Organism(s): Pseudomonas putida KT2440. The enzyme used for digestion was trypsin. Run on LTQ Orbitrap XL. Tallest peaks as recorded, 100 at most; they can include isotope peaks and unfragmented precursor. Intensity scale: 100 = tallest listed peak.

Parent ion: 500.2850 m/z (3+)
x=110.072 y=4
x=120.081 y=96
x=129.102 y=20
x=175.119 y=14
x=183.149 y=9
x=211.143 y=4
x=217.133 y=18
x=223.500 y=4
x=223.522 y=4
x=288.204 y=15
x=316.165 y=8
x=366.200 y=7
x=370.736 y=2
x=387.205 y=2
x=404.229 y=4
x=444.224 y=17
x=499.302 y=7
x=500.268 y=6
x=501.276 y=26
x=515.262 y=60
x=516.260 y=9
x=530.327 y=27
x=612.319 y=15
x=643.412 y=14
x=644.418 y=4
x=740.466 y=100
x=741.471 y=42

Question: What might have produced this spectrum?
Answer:
* APFAQPFPLLELR - high, 99%

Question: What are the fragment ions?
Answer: 120.081: immonium F, 175.119: y1, 183.149: internal PL-CO, 211.143: internal PL, 288.204: y2, 316.165: b3, 370.736: y6++, 387.205: b4, 444.224: internal PFAQ, 515.262: b5, 530.327: y4, 612.319: b6, 643.412: y5, 644.418: y5 isotope, 740.466: y6, 741.471: y6 isotope

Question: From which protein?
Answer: Zinc finger/thioredoxin putative domain-containing protein (PP_4819, Q88DK6), residues 379 to 391.

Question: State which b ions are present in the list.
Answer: b3, b4, b5 and b6.

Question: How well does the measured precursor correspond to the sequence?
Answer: The expected m/z is 500.2854, making the error -0.8 ppm.

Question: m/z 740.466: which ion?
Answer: m/z 740.466 is identified as y6, representing the last 6 residues (PLLELR), charge 1+.